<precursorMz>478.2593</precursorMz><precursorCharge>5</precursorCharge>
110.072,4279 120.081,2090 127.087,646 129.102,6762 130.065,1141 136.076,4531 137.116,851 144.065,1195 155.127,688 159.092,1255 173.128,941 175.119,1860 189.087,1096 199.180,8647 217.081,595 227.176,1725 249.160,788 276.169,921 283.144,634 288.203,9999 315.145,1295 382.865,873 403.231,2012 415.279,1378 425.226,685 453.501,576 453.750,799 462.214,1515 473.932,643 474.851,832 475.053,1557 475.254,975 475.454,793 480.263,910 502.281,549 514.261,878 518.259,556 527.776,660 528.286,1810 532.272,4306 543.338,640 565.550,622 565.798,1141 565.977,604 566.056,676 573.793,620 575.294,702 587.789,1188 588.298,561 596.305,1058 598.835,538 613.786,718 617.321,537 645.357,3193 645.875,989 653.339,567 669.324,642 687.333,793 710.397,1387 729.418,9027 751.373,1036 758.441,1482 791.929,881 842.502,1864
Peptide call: KGPQVRDWSHYFKIIEDLR
Chance of being right: 0.99
Other possibilities: n/a
PTMs: none
Calculated mass: 2386.2546 Da
Intensity explained: 53%
Protein: Keratin, type I cytoskeletal 18 (KRT18, P05783)
Residues: 119-137
Observed mass: 2386.260 Da
Residues the ladder does not order: K1-S9, Y11-F12
Fragment assignments: imm. H at 110.072 | imm. F at 120.081 | imm. Y at 136.076 | imm. W at 159.092 | y_1+ at 175.119 | int II-CO at 199.180 | int II at 227.176 | int FK at 276.169 | y_2+ at 288.203 | y_3+ at 403.231 | p-NH3^5 at 474.851 | p-NH3^5 M+1 at 475.053 | b_8-H2O++ at 475.254 | y_4-H2O+ at 514.261 | b_9++ at 527.776 | y_4+ at 532.272 | b_10-NH3++ at 587.789 | b_10++ at 596.305 | y_9++ at 598.835 | y_5+ at 645.357 | b_11-NH3++ at 669.324 | b_12++ at 751.373 | y_6+ at 758.441

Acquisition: Species: Homo sapiens. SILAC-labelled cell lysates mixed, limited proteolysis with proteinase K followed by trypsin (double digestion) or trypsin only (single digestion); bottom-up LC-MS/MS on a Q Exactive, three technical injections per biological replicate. Conditions of this sample: strain: MCF-7; material: cell lysate; method: SILAC, Q Exactive; silac pair: MCF-7 vs MCF-7 control. Cleaved with trypsin. The data were collected using HCD fragmentation.